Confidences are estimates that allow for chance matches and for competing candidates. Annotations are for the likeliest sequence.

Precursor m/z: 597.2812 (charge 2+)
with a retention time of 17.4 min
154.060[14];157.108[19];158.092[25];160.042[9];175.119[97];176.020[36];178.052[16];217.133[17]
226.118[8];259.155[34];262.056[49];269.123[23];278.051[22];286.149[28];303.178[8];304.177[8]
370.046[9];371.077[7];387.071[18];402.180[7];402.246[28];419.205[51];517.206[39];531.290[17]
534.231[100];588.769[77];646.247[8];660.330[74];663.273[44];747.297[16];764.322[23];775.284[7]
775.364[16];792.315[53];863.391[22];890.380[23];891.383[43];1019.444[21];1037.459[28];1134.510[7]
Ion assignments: 157.108 -> y(1)-H2O, 158.092 -> y(1)-NH3, 175.119 -> y(1), 286.149 -> y(2)-NH3, 303.178 -> y(2), 304.177 -> b(2), 402.180 -> b(3)-NH3, 402.246 -> y(3), 419.205 -> b(3), 517.206 -> b(4)-NH3, 531.290 -> y(4), 534.231 -> b(4), 588.769 -> precursor-NH3^2, 646.247 -> b(5)-NH3, 660.330 -> y(5), 663.273 -> b(5), 764.322 -> a(6), 775.284 -> b(6)-NH3, 775.364 -> y(6), 792.315 -> b(6), 863.391 -> a(7), 890.380 -> y(7), 891.383 -> b(7), 1019.444 -> b(8), 1037.459 -> y(8)
Rank 1: RFDDEEVQR
Match probability: 99%
Mods: none
Molecular formula: C49H76N16O19
Calculated monoisotopic mass: 1192.5473 Da
Intensity explained: 75%
Cleavages seen: 8 of 8
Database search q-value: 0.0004
From protein: Luminal-binding protein 2 (bip2, Q8T869)
Protein positions: 105-113
Taxon: Dictyostelium discoideum

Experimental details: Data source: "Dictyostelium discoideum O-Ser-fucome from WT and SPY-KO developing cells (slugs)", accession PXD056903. The sample originates from Dictyostelium discoideum. Anti-FOS antibody bead immunoprecipitation from CHAPS lysate, elution with methylfucoside in urea, reduction, alkylation, LysC/trypsin digestion, C18 cleanup; nanoLC 75 min gradient, Q Exactive Plus, stepped HCD, top 20. Recorded for this sample: strain: AX3; genotype: wild type; treatment: immunoprecipitation with anti-O-Ser-fucose antibody; extract: anti-FOS immunoprecipitate. The enzyme used for digestion was trypsin. Run on Q Exactive Plus, fragmented with HCD.